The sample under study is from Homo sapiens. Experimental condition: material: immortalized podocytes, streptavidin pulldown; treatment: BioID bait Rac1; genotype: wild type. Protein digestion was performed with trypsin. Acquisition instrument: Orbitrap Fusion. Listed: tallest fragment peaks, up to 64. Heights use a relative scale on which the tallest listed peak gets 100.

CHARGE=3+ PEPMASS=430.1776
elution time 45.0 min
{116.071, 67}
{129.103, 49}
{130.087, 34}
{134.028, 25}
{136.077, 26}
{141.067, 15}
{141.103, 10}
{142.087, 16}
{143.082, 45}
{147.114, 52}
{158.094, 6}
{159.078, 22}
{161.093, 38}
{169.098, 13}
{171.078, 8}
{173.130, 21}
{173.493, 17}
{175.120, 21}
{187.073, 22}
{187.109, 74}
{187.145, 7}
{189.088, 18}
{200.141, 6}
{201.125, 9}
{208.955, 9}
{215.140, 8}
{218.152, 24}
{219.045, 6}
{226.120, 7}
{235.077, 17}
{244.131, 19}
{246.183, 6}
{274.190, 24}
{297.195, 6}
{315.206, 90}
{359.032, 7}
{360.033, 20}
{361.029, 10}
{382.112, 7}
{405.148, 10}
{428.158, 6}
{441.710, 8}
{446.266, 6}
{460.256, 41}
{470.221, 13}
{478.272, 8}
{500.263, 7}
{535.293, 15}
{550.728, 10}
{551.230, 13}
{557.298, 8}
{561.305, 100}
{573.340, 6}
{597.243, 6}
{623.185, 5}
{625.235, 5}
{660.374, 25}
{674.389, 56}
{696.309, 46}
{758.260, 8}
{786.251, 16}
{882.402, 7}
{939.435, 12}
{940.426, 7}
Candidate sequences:
* STC[+58.0055]GK[+58.0055]C[+58.0055]GYPAK [0.75]
Precursor neutral mass: 1287.511 Da
Peak annotations: y1-H2O (129.103); y1-NH3 (130.087); imm. Y (136.077); y1 (147.114); a2 (161.093); b2-H2O (171.078); b2 (189.088); y2-H2O (200.141); y2-NH3 (201.125); y2 (218.152); y3-H2O (297.195); y3 (315.206); int C[+58.0055]GY (382.112); int C[+58.0055]GK[+58.0055] (405.148); y7²⁺ (441.710); y4-H2O (460.256); y8²⁺ (470.221); y4 (478.272); y5 (535.293); y9²⁺ (550.728); y9²⁺+i (551.230); y6 (696.309); y7 (882.402); y8 (939.435)